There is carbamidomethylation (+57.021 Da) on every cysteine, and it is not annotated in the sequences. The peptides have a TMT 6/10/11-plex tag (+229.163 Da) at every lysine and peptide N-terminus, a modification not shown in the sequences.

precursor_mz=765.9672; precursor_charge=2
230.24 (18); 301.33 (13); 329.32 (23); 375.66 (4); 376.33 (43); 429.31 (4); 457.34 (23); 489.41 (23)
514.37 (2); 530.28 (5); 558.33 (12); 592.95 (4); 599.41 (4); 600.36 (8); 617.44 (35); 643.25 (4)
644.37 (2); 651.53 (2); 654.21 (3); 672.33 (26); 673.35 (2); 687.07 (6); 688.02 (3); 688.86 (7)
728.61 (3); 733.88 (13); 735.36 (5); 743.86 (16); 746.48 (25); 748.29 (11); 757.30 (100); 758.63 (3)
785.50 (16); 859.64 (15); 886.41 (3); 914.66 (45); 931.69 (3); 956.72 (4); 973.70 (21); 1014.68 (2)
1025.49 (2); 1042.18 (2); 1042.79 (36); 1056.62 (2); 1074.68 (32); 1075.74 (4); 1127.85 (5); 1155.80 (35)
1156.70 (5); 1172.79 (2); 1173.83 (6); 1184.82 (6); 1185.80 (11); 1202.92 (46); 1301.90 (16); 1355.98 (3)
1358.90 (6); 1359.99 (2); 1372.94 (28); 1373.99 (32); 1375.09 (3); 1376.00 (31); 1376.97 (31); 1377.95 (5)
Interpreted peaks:
301.33	a1
329.32	b1
376.33	y1
429.31	a2
457.34	b2
489.41	y2
530.28	a3
558.33	b3
592.95	y8-H2O++
599.41	y3-H2O
600.36	y3-NH3
617.44	y3
672.33	b4
673.35	b4 M+1
728.61	y4-H2O
746.48	y4
757.30	precursor-H2O++
785.50	b5
859.64	y5
914.66	b6
956.72	y6-NH3
973.70	y6
1014.68	a7
1042.79	b7
1056.62	y7-H2O
1074.68	y7
1075.74	y7 M+1
1155.80	b8
1156.70	b8 M+1
1184.82	y8-H2O
1185.80	y8-NH3
1202.92	y8
Rank 1: VQTNLEQIK (confidence 0.99)
Modified residues: only the fixed ones; Formula: C62[13C]8H121N15[15N]2O20; Calculated monoisotopic mass: 1529.9183 Da; Precursor mass error: +1.0 ppm; Explained intensity: 69%; Protein: Response regulator (PAPYR_5557, A0ABQ8UH70); Protein positions: 2717-2725; Measured neutral mass: 1529.920 Da

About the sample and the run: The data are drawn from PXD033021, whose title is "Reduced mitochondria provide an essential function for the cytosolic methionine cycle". Sample source (organism): Paratrimastix pyriformis. Sample conditions: material: cells; tmt channels: differential centrifugation subcellular fractions (LOPIT). The protease here was trypsin. Mass spectrometer: Orbitrap Fusion. Fragmentation method: CID. Fragment masses are of low resolution, good to about 0.5 m/z.